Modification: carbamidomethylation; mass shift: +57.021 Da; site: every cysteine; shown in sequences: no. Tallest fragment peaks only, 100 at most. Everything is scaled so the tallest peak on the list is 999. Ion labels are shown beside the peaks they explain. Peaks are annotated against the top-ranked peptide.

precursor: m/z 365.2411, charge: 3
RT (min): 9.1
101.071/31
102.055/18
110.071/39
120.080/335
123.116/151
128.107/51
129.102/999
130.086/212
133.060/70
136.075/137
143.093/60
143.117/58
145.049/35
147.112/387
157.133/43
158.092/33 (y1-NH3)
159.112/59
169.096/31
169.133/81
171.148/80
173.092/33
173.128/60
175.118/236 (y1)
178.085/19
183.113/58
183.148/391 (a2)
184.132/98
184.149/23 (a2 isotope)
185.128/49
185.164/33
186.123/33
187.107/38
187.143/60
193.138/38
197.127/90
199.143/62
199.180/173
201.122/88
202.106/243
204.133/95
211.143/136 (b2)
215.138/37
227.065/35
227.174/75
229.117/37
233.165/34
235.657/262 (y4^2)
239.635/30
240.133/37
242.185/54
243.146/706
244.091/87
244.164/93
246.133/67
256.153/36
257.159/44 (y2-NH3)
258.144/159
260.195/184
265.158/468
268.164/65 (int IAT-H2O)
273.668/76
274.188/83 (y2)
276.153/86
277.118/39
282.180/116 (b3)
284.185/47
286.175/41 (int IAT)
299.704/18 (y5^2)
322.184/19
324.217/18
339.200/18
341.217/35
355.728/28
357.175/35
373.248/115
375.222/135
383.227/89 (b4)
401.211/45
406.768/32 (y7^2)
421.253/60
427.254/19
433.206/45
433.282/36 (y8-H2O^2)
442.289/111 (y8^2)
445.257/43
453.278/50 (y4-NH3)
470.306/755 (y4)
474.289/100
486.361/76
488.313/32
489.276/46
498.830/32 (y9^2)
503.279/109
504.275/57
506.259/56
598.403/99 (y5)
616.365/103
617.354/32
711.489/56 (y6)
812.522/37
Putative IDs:
#1 PIATLKPVVR, secure, 99%
Precursor mass error: -0.4 ppm
Bond coverage: 8 of 9
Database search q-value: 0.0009
Neutral mass: 1092.701 Da

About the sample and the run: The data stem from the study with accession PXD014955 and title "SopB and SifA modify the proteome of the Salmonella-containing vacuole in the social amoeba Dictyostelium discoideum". The study's record names Dictyostelium discoideum and Salmonella enterica subsp. enterica serovar Typhimurium str. 14028S. Sample details: fraction: gel slice 4. The protein sample was treated with trypsin for digestion. MS2 spectra: HCD, acquired on Q Exactive.